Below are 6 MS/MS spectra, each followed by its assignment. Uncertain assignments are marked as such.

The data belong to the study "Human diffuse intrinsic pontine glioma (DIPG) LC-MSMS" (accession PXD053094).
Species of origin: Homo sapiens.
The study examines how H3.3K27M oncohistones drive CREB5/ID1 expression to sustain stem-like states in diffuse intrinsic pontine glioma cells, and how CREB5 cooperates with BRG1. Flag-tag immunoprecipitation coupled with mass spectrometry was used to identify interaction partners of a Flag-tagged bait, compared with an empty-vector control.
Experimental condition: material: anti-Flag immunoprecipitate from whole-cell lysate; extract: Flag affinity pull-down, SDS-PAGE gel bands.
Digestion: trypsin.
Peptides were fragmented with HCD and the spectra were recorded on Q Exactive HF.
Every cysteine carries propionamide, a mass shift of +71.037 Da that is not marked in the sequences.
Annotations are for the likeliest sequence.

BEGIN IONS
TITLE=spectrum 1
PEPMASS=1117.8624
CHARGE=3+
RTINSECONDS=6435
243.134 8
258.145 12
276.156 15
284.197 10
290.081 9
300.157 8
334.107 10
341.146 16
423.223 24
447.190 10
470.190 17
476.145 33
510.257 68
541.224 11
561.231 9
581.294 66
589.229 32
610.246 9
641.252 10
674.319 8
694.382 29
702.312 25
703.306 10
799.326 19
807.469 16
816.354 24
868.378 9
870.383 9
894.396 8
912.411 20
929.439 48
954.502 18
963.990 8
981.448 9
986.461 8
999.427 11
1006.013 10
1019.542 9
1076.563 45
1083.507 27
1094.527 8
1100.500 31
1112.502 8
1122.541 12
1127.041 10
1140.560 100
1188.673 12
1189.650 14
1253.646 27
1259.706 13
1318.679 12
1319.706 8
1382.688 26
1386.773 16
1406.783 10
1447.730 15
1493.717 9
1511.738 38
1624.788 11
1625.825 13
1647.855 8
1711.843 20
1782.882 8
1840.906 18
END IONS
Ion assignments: nothing assigned
Potential peptides: no confident match

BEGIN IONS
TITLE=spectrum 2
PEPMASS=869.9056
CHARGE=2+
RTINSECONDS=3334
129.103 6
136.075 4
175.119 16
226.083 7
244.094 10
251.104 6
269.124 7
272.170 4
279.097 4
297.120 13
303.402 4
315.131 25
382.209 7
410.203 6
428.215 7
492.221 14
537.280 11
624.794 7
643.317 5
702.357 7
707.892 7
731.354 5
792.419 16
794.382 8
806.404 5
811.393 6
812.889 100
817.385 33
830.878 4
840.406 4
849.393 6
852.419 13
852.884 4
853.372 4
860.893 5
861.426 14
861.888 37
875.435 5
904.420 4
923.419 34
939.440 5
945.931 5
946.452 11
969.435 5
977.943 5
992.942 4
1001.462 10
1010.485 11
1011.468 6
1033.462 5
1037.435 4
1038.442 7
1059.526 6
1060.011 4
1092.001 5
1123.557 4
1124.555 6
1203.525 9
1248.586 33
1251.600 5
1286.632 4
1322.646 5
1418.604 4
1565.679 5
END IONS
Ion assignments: nothing assigned
Potential peptides: unidentified

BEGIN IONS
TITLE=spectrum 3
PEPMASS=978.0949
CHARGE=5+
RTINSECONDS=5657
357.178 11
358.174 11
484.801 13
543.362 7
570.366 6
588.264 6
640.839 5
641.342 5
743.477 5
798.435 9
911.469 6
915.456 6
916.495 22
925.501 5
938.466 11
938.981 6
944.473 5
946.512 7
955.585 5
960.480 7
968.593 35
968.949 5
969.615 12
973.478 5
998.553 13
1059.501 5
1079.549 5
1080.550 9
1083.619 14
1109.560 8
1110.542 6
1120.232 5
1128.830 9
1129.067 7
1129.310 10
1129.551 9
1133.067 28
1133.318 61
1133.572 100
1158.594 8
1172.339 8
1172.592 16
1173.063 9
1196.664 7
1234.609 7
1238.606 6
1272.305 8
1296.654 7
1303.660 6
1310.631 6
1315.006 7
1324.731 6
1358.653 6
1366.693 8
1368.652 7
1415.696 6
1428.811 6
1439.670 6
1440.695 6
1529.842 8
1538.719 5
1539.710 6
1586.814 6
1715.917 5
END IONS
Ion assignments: nothing assigned
Potential peptides: none found

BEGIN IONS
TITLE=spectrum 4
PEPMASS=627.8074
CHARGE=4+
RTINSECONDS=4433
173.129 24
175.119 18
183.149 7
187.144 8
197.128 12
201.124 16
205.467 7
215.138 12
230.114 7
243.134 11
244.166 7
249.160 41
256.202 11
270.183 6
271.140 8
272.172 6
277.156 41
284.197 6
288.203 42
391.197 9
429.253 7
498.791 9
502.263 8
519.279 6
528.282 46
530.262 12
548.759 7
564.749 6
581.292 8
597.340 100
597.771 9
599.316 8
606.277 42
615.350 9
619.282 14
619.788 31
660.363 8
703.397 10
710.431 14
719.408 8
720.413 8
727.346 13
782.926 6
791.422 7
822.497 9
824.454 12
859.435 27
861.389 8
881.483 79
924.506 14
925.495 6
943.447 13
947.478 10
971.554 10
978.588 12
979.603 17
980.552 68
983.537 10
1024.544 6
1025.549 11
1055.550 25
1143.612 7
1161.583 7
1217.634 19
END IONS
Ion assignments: nothing assigned
Potential peptides: none found

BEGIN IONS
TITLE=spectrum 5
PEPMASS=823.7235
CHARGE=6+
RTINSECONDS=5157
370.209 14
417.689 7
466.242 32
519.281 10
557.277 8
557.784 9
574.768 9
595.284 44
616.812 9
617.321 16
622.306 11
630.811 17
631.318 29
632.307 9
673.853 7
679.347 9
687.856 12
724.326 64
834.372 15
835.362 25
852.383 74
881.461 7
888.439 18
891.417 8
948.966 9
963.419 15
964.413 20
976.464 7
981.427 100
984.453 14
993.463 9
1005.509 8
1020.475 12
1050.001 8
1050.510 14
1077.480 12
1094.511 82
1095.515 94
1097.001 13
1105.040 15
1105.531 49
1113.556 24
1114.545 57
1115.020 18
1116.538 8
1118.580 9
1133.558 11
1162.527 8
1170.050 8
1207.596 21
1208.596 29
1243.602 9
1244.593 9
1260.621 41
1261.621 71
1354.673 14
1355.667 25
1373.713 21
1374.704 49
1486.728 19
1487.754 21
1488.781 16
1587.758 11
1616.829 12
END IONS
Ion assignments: nothing assigned
Potential peptides: not identified

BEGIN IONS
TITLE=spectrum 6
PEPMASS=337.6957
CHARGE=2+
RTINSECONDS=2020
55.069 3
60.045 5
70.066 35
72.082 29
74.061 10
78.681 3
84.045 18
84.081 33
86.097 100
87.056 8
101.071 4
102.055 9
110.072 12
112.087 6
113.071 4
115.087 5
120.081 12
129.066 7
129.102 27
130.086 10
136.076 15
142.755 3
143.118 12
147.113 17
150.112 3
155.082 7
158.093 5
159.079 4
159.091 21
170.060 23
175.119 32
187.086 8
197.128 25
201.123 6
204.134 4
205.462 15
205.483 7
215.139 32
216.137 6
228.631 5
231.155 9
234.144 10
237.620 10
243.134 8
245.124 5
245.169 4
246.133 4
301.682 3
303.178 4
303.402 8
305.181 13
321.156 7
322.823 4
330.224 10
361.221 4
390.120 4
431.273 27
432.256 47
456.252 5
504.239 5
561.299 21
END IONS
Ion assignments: nothing assigned
Potential peptides: no reliable match